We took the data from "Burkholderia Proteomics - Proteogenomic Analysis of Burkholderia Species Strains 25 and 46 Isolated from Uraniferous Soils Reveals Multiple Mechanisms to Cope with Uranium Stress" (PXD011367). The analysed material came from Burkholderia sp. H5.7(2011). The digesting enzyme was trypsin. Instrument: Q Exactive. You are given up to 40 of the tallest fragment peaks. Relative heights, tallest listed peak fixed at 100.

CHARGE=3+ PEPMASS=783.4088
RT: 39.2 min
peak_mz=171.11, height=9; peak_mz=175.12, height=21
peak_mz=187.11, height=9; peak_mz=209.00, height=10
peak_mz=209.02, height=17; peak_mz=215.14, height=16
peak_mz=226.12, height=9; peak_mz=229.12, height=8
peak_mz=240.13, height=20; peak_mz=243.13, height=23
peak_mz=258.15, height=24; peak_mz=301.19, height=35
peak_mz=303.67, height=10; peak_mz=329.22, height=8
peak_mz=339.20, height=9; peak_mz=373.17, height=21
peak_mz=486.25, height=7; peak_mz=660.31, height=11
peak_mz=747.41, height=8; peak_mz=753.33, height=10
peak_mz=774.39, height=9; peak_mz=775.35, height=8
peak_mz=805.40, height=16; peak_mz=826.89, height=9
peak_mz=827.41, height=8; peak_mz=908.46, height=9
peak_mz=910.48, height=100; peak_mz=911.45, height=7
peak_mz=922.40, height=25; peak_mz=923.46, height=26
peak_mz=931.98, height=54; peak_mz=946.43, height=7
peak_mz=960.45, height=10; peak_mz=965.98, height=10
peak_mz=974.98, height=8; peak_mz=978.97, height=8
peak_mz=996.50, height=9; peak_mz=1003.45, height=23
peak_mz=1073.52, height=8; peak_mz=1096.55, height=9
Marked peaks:
  175.12 y1
  660.31 y6
  946.43 y8
  1003.45 y9
  931.98 y18 2+
  996.50 y19 2+
  171.11 b2
  258.15 b3
  486.25 b5
  923.46 y18-NH3 2+
  240.13 b3-H2O
  339.20 b4-H2O
  373.17 GSVE internal
Assignment: IGSVEPLTGGIAHLGK(carb)DNENGAR
Confidence: very low, 35%
Measured neutral mass: 2347.205 Da